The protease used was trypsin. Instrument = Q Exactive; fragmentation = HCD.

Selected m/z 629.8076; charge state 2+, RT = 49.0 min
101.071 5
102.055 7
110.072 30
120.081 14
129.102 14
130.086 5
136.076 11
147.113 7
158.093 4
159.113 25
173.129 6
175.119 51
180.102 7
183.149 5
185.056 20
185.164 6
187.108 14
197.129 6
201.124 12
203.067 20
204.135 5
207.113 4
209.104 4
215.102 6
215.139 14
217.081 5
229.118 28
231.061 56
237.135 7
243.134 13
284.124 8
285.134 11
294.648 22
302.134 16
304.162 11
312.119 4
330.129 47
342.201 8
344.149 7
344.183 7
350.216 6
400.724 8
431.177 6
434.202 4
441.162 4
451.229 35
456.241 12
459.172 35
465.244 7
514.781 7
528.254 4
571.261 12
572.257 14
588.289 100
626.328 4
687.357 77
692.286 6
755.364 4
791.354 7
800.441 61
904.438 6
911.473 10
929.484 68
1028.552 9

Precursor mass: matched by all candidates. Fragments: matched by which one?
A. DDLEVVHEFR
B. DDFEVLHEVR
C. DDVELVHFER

Option C. Matches (b and y ions) = 10 for A, 4 for B and 16 for C.

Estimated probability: 0.99
What each peak is: y1 +R = 175.119 | y2 +E = 304.162 | y3 +F = 451.229 | y4 +H = 588.289 | y5 +V = 687.357 | y5²⁺ = 344.183 | y6 +L = 800.441 | y6²⁺ = 400.724 | y7 +E = 929.484 | y7²⁺ = 465.244 | y8 +V = 1028.552 | y8²⁺ = 514.781 | b2 +DD = 231.061 | b3 +V = 330.129 | b4 +E = 459.172 | b5 +L = 572.257 | y1-NH3 = 158.093 | y3-NH3 = 434.202 | y4-NH3 = 571.261 | y7-H2O = 911.473 | y7-H2O²⁺ = 456.241 | b3-H2O = 312.119 | b4-H2O = 441.162 | a2 = 203.067 | a3 = 302.134 | a4 = 431.177 | internal-DV-CO = 187.108 | internal-VE-CO = 201.124 | internal-DV = 215.102 | internal-EL-CO = 215.139 | internal-VE = 229.118 | internal-VH = 237.135 | internal-EL = 243.134 | internal-HF = 285.134 | internal-VEL = 342.201 | internal-LVH = 350.216 | imm(E) = 102.055 | imm(H) = 110.072 | imm(F) = 120.081